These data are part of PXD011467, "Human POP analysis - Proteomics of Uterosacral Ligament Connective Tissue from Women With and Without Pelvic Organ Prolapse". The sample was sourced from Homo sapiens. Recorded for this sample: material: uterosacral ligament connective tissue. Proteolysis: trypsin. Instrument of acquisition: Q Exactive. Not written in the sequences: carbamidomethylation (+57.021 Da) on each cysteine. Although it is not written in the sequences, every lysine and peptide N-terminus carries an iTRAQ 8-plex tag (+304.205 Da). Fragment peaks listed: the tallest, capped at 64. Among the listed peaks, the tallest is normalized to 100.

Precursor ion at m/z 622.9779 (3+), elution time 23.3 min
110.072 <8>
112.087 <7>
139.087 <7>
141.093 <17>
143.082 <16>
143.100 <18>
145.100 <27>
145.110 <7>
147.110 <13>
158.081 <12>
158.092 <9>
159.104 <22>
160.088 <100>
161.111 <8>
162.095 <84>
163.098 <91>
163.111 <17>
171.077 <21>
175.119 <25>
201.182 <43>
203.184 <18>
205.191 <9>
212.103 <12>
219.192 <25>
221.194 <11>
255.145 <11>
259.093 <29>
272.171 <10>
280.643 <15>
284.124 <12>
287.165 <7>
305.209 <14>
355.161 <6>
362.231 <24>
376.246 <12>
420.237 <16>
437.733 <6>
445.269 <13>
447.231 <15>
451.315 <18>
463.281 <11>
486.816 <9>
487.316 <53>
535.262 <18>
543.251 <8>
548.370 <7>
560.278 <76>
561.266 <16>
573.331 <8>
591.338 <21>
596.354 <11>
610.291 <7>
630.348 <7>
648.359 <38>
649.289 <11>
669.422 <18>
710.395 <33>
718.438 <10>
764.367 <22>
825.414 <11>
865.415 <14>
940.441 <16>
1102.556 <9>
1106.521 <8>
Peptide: GTQGP[Oxidation]P[Oxidation]GATGFP[Oxidation]GSAGR (medium, 75%)
Precursor neutral mass: 1865.912 Da
Fragment assignments:
112.087,R-NH3 immonium
158.092,y1-NH3
175.119,y1
280.643,y6 2+
284.124,internal GP[Oxidation]P[Oxidation]
355.161,internal P[Oxidation]P[Oxidation]GA
362.231,b1
445.269,b2-H2O
447.231,y5
463.281,b2
543.251,y6-NH3
560.278,y6
573.331,b3-H2O
591.338,b3
610.291,y13 2+
630.348,b4-H2O
648.359,b4
764.367,y8
865.415,y9
1106.521,y12